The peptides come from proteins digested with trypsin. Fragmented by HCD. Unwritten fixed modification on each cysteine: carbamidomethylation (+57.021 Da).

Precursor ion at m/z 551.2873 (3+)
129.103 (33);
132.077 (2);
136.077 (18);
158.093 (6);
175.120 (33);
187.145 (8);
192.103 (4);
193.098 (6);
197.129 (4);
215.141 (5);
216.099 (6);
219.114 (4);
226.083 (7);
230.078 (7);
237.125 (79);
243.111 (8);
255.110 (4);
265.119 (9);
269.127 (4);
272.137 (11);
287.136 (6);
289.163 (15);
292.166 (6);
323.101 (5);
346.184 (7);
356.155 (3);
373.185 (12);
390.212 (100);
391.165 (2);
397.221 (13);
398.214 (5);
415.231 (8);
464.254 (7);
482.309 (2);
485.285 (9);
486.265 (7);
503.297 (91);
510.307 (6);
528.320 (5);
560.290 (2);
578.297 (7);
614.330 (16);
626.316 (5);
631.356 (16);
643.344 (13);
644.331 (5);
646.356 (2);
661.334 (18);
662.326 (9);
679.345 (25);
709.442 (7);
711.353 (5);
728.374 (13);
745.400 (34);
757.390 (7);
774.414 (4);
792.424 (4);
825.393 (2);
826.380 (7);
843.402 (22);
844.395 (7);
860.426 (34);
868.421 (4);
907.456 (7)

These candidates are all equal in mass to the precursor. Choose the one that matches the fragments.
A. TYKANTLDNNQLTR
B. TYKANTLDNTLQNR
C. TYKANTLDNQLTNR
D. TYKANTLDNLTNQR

The answer is C, TYKANTLDNQLTNR.

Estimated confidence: 0.99
Fragment matches: 136.077: Y immonium, 158.093: y1-NH3, 175.120: y1, 187.145: int(TL-CO), 197.129: int(TL-H2O), 215.141: int(TL), 216.099: int(NT), 230.078: int(DN), 237.125: a2, 243.111: int(NQ), 265.119: b2, 269.127: int(ANT-H2O), 272.137: y2-NH3, 287.136: int(ANT), 289.163: y2, 292.166: int(YK), 373.185: y3-NH3, 390.212: y3, 415.231: int(KANT), 464.254: b4, 485.285: y4-H2O, 486.265: y4-NH3, 503.297: y4, 560.290: b5-H2O, 578.297: b5, 614.330: y5-NH3, 631.356: y5, 661.334: b6-H2O, 679.345: b6, 728.374: y6-NH3, 745.400: y6, 774.414: b7-H2O, 792.424: b7, 843.402: y7-NH3, 860.426: y7, 907.456: b8